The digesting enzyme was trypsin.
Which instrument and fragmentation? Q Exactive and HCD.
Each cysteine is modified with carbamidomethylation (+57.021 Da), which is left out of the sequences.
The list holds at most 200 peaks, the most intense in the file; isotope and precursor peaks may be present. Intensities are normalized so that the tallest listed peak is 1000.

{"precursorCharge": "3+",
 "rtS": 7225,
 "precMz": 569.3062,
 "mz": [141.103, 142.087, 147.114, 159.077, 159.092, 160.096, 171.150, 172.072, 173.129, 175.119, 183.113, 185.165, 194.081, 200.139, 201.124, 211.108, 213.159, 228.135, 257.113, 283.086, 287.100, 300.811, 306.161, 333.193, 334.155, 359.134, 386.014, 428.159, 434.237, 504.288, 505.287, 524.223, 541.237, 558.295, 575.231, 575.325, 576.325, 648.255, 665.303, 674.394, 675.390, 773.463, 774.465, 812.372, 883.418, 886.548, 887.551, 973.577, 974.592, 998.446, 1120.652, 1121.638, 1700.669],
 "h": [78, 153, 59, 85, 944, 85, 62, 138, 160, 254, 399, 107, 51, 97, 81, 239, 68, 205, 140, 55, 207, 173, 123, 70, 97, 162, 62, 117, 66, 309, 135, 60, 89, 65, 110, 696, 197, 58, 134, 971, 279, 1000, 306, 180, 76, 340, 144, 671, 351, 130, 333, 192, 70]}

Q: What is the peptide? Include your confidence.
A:
1) LNGDWFSIVVASNKR (99%)

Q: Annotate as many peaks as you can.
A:
159.077 → int. AS
159.092 → immonium W
160.096 → immonium W isotope
172.072 → int. NG
173.129 → int. SI-CO
175.119 → y1
183.113 → int. SI-H2O
185.165 → int. IV-CO
200.139 → a2
201.124 → int. SI
211.108 → b2-NH3
213.159 → int. IV
228.135 → b2
287.100 → int. NGD
306.161 → int. WF-CO
334.155 → int. WF
359.134 → int. GDW
504.288 → y4
505.287 → y4 isotope
558.295 → y5-NH3
575.325 → y5
576.325 → y5 isotope
674.394 → y6
773.463 → y7
774.465 → y7 isotope
886.548 → y8
887.551 → y8 isotope
973.577 → y9
1120.652 → y10

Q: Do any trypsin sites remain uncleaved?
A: Missed cleavages: 1; C-terminal to K14.

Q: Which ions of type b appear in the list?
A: b2.

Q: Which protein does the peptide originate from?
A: Major urinary protein (P02761), residues 34 to 48; the same sequence is also encoded elsewhere (other genes: 8).